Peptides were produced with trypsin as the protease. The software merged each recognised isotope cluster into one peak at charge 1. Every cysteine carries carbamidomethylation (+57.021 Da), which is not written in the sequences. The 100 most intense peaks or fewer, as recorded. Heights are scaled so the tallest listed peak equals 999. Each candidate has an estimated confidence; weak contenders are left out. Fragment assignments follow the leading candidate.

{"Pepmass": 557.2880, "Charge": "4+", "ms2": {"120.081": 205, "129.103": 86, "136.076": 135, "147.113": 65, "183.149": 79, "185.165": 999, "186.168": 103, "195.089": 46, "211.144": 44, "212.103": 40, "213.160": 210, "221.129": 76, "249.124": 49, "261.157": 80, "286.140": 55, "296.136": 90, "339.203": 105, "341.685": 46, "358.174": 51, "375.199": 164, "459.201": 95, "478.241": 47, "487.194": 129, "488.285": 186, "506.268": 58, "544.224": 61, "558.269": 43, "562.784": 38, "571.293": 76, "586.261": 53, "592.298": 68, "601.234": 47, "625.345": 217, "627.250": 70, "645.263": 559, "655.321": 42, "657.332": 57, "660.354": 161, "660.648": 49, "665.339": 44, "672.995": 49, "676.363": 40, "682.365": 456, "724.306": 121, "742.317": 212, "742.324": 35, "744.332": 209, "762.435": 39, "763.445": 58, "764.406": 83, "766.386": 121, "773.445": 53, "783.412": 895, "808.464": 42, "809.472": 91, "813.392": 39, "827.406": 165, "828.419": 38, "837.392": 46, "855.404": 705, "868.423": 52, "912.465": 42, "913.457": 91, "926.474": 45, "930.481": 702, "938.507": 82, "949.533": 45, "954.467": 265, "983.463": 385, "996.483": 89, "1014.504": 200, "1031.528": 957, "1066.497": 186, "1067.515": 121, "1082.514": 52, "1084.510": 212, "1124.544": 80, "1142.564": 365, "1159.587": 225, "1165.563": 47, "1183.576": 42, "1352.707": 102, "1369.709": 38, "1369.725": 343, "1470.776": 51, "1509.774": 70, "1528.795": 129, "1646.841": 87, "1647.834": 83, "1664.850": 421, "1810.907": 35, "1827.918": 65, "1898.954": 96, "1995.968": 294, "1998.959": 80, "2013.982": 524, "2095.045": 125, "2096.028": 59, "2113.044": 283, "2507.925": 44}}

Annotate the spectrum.
147.11 = y1 | 261.16 = y2 | 375.20 = y3 | 488.29 = y4 | 625.35 = y5 | 682.37 = y6 | 341.69 = y6++ | 783.41 = y7 | 930.48 = y8 | 1031.53 = y9 | 1159.59 = y10 | 1369.73 = y12 | 1470.78 = y13 | 764.41 = y14++ | 1664.85 = y15 | 1827.92 = y16 | 1898.95 = y17 | 2013.98 = y18 | 2113.04 = y19 | 213.16 = b2 | 954.47 = b9 | 926.47 = b17++ | 129.10 = y1-H2O | 358.17 = y3-NH3 | 665.34 = y6-NH3 | 766.39 = y7-NH3 | 912.47 = y8-H2O | 913.46 = y8-NH3 | 1014.50 = y9-NH3 | 1142.56 = y10-NH3 | 571.29 = y10-H2O++ | 1352.71 = y12-NH3 | 676.36 = y12-H2O++ | 1509.77 = y14-H2O | 1646.84 = y15-H2O | 1995.97 = y18-H2O | 2095.05 = y19-H2O | 185.17 = a2 | 183.15 = int. PL-CO | 195.09 = int. HG | 211.14 = int. PL | 221.13 = int. TF-CO | 249.12 = int. TF | 286.14 = int. VDA | 296.14 = int. HGT | 339.20 = int. PLQ | 459.20 = int. YHGT | 487.19 = int. DAYH | 120.08 = imm. F | 136.08 = imm. Y | 186.17 = a2 M+1 | 1647.83 = y15-H2O M+1

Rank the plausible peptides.
- LVDAYHGTPLQTFTGHLNNK (confidence 99%)

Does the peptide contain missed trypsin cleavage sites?
No.